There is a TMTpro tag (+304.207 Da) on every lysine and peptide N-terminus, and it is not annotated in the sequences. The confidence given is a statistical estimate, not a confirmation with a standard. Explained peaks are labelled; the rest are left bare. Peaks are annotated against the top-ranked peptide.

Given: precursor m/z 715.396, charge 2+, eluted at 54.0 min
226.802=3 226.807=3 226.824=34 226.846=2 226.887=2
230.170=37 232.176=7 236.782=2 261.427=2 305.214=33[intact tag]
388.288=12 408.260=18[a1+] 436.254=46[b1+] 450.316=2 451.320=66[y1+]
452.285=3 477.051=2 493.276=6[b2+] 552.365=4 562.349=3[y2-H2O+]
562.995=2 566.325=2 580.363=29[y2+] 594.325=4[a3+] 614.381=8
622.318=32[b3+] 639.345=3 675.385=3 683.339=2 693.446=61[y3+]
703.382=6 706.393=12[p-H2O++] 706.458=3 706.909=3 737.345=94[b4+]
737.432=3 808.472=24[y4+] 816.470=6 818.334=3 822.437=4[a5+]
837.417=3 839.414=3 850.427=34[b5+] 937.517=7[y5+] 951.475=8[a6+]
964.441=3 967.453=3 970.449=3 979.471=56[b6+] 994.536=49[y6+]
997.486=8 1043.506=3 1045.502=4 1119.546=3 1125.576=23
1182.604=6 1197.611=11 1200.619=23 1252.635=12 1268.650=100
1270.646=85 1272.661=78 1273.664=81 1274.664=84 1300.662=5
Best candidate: MGEDLEK
Confidence: very strong
Modified residues: only the fixed ones
Formula: C49[13C]14H106N10[15N]4O20S
Calculated monoisotopic mass: 1428.7780 Da
Explained intensity: 46%
Organism: Bdellovibrio bacteriovorus
Measured neutral mass: 1428.777 Da
Order taken from the database: none

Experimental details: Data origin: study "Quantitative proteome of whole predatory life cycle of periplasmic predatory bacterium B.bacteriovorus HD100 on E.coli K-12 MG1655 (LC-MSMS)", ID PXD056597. Origin (species): Bdellovibrio bacteriovorus HD100. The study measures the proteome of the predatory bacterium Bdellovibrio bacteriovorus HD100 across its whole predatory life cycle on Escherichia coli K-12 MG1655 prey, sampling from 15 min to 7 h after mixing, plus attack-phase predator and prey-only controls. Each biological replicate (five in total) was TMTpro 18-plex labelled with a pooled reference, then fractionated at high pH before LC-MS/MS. Recorded for this sample: strain: HD100 and K-12 MG1655; material: cell pellet; genotype: wild type; medium: Ca/HEPES buffer. The peptides result from digestion with trypsin. Measured on Orbitrap Fusion Lumos.